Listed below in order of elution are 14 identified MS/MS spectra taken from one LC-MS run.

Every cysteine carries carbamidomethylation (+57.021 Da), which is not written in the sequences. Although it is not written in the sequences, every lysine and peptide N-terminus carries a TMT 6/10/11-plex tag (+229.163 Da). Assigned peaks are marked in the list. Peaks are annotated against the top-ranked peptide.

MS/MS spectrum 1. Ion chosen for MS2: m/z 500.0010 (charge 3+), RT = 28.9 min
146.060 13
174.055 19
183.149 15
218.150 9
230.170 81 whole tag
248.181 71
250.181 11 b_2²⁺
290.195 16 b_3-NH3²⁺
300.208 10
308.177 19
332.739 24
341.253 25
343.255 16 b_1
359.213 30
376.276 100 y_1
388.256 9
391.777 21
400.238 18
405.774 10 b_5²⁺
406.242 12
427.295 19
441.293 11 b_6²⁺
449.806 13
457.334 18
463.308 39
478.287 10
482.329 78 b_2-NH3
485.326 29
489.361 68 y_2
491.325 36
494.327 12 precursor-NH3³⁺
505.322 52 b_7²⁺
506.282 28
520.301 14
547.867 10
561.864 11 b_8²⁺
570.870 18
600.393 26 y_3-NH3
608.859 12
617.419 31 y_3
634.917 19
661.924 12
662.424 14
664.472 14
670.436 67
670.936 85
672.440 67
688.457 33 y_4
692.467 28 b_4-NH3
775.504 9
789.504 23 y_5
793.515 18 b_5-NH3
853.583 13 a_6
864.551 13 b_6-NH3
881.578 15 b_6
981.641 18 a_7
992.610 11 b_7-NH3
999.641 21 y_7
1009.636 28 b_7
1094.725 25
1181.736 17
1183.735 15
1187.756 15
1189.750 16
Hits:
1) LRPITAQLK (0.99)

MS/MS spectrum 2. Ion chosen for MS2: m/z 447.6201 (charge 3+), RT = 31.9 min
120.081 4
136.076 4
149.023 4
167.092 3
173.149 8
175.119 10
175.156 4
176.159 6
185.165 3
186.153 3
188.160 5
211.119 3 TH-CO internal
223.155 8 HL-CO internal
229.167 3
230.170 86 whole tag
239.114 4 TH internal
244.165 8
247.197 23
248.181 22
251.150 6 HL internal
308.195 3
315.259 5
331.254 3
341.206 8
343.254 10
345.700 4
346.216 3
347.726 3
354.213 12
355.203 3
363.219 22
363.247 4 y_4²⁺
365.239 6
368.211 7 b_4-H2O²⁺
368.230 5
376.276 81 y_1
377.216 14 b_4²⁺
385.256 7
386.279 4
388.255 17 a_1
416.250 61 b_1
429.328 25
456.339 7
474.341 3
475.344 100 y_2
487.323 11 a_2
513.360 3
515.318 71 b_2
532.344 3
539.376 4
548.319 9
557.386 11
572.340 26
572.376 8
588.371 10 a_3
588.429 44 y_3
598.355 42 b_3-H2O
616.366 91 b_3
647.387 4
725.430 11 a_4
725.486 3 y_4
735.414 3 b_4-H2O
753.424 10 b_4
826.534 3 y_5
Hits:
1) WVTHLVK (0.99)

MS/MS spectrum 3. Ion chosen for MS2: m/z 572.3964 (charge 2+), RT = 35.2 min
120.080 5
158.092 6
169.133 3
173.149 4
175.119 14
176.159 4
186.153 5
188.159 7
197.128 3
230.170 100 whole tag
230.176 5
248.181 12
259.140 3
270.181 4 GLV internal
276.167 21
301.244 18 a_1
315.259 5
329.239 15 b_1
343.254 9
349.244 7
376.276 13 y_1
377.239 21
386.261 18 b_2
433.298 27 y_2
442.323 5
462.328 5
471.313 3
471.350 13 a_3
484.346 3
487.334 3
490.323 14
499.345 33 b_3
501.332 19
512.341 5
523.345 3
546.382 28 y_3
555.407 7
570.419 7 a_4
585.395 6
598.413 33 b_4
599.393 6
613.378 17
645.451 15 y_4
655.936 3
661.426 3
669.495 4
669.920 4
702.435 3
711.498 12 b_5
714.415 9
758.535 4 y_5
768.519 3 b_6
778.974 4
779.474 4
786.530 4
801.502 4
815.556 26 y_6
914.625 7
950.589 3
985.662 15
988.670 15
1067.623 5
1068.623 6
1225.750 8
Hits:
1) VGLVIGK (0.99)

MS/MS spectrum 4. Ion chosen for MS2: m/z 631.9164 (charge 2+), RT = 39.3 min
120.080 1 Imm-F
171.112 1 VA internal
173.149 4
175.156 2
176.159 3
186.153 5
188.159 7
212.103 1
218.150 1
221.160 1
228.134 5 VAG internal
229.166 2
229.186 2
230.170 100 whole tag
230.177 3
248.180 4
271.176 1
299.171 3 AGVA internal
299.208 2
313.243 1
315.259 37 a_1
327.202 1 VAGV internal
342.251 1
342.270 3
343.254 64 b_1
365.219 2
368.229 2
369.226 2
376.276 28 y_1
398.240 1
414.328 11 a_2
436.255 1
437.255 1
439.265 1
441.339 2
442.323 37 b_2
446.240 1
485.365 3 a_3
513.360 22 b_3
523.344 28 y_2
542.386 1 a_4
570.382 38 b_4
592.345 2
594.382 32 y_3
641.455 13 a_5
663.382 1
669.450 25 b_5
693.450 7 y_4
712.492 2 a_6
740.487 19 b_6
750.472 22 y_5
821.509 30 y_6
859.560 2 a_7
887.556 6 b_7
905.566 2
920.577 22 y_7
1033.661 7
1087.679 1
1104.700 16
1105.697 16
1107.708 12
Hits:
1) LVAGVAFK (0.99)

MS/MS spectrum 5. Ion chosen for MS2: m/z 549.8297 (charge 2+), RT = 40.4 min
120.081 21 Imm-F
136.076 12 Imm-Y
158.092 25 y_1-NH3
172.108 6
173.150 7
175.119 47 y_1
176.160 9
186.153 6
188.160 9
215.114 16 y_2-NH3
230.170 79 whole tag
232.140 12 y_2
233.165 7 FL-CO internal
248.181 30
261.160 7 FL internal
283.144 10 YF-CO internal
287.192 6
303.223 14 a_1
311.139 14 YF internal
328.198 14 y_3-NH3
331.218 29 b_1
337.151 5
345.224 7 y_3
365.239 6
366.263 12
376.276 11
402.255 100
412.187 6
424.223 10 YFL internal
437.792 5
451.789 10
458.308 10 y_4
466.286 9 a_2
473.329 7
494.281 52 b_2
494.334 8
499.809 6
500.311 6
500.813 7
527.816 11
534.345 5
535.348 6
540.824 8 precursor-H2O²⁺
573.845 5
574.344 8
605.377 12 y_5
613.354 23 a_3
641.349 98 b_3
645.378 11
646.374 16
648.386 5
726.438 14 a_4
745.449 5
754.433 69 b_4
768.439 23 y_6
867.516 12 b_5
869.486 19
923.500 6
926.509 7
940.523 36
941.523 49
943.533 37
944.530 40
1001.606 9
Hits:
1) TYFLLGR (0.99)

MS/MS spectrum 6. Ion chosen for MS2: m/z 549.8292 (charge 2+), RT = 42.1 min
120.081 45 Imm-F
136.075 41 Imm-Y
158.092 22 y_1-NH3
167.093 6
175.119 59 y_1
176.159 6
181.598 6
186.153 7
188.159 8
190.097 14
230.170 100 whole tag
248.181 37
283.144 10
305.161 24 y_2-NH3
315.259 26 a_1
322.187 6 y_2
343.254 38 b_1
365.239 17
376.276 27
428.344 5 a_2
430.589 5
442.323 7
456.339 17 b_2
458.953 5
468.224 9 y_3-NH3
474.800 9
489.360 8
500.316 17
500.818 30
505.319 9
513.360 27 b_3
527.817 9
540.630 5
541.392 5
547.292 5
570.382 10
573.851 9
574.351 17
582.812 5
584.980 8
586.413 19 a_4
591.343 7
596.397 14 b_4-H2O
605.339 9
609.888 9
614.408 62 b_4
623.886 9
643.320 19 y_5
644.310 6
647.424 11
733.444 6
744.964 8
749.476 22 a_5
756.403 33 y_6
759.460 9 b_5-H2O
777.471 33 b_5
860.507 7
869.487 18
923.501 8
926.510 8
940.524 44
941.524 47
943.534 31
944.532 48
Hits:
1) LLGTYFR (0.99)

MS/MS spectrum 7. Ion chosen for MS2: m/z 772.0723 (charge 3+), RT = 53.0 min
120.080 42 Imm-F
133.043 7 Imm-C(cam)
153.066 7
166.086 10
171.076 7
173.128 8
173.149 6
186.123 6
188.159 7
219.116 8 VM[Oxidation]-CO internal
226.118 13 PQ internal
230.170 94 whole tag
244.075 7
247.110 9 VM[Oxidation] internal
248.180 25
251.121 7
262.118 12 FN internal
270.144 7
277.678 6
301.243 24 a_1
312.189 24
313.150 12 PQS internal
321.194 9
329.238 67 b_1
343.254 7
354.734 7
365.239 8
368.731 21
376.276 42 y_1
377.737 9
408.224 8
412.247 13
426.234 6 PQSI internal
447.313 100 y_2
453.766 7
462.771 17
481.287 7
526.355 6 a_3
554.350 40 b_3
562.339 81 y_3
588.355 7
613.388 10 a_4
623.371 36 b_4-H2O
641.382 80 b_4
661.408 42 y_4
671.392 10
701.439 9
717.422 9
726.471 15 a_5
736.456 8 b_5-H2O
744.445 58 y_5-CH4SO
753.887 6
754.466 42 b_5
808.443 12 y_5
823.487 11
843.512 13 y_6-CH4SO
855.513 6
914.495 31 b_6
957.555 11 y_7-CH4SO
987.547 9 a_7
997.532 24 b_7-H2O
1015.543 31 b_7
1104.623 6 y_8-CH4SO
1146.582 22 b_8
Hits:
1) VPQSICTMFNVM[Oxidation]VDAK (0.99)

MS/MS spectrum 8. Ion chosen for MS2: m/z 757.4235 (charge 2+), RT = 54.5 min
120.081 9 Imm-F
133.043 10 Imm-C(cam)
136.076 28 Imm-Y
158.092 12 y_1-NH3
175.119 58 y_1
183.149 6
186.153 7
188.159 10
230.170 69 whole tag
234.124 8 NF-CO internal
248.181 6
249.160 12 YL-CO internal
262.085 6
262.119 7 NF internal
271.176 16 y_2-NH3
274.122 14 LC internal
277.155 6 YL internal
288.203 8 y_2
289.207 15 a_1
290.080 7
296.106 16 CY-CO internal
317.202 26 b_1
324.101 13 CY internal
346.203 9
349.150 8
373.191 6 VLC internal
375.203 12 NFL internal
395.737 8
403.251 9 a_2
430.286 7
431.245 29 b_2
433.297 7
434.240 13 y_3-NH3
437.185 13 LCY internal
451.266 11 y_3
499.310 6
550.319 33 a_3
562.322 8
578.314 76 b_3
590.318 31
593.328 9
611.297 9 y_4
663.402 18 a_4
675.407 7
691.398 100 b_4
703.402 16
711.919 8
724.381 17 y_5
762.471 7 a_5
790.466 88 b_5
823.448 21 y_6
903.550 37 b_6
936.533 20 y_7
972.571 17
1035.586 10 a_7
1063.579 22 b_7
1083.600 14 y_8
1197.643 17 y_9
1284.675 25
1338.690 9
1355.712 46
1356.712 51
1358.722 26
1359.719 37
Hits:
1) SNFLVLCYLR (0.99)

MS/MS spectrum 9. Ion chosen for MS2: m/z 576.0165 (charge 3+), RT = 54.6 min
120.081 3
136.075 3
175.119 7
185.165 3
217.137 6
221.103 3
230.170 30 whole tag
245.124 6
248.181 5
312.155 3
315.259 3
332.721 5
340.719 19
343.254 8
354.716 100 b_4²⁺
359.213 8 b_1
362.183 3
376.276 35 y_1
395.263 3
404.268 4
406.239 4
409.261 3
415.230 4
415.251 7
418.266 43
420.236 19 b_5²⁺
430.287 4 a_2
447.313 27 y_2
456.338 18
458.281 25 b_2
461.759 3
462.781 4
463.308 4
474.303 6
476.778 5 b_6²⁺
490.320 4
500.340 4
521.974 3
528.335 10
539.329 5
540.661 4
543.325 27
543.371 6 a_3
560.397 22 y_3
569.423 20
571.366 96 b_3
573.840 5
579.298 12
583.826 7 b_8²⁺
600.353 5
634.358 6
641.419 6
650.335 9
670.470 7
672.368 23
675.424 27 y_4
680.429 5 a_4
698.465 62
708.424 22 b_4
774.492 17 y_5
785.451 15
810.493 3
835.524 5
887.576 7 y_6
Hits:
1) EVLHMLVDLAK (0.99)

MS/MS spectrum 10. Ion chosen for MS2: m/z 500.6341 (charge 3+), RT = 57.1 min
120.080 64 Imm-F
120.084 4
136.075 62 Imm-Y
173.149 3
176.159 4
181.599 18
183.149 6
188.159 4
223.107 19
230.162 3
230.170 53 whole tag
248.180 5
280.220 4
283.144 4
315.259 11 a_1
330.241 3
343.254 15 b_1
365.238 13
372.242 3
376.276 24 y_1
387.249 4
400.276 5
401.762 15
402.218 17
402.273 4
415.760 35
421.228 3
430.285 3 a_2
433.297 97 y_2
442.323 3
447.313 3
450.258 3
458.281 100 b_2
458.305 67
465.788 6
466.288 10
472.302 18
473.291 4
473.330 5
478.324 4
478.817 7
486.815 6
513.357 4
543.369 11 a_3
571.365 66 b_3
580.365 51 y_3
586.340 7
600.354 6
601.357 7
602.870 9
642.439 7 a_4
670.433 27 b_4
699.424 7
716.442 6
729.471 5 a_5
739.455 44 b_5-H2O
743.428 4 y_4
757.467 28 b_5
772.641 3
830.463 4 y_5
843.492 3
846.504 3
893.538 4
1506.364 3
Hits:
1) LDLVSYFGK (0.99)

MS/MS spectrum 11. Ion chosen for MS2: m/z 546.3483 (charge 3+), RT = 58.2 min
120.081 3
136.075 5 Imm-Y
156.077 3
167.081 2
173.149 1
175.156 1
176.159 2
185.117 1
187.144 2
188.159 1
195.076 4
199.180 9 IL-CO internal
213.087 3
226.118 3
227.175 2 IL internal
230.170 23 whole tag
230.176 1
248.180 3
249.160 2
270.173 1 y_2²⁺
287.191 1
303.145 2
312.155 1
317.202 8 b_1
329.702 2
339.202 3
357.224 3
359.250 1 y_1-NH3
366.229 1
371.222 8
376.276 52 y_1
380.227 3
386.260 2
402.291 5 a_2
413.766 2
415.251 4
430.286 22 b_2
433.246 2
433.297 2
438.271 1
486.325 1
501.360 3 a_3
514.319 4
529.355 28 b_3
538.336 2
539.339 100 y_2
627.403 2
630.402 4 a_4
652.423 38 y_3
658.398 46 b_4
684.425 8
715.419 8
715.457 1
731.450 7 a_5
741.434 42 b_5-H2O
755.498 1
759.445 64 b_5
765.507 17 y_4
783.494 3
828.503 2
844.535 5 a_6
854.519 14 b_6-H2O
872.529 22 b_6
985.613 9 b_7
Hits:
1) SIVETILIYK (0.99)

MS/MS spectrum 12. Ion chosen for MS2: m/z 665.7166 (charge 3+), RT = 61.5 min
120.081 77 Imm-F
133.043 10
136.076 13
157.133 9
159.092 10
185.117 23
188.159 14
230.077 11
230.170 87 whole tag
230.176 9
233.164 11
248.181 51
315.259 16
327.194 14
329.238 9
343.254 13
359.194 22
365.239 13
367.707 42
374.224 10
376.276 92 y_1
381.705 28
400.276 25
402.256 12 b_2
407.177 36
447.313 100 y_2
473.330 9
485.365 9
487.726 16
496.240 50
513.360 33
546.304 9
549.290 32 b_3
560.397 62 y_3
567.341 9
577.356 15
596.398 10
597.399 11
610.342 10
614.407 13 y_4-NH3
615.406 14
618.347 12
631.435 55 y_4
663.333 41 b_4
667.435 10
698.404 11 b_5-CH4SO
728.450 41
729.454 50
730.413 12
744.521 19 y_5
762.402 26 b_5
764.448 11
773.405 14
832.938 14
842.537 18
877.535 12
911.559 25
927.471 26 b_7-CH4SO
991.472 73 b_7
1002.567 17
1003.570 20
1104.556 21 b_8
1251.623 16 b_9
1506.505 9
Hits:
1) TAM[Oxidation]NVNDLFLAIAK (0.99)

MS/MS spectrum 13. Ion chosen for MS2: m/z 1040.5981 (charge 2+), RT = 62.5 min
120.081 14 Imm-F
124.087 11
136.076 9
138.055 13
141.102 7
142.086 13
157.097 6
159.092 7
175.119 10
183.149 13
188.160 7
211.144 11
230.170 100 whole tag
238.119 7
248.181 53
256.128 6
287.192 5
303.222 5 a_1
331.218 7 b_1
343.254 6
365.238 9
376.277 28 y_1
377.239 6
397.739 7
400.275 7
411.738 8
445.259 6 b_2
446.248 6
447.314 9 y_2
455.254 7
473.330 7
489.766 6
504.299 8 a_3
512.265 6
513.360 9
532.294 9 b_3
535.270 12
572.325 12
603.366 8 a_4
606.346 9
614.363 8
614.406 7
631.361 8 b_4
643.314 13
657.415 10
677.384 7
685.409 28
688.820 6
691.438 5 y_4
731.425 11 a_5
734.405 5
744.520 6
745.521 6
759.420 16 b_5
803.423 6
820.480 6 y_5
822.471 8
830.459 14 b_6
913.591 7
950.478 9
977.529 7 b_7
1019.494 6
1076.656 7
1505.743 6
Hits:
1) TNSVQAFLGLEMLAK (0.99)

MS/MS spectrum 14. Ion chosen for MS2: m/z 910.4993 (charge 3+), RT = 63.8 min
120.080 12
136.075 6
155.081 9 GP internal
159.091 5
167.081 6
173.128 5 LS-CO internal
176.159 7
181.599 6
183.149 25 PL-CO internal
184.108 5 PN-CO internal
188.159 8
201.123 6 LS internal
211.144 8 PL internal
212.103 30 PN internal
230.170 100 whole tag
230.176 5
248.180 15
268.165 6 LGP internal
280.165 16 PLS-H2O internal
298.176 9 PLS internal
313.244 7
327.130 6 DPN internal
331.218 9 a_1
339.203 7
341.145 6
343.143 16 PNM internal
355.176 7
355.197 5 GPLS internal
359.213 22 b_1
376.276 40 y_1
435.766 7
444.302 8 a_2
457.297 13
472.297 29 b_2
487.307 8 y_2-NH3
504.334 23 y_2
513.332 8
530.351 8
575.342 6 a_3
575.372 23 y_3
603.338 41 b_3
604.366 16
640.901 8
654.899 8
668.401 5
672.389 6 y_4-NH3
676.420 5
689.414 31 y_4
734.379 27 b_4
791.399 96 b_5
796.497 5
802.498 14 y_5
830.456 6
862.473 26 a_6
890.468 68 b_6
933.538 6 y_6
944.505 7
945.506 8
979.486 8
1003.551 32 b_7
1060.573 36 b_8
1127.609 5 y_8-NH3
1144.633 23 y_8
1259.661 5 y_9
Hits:
1) ELMMGVLGPLSIDPNMLNAQK (0.99)

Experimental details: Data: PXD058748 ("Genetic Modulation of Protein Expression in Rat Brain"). Sample origin: Rattus norvegicus. Digestion of the proteins employed trypsin. Spectra were recorded on Orbitrap Fusion using HCD fragmentation.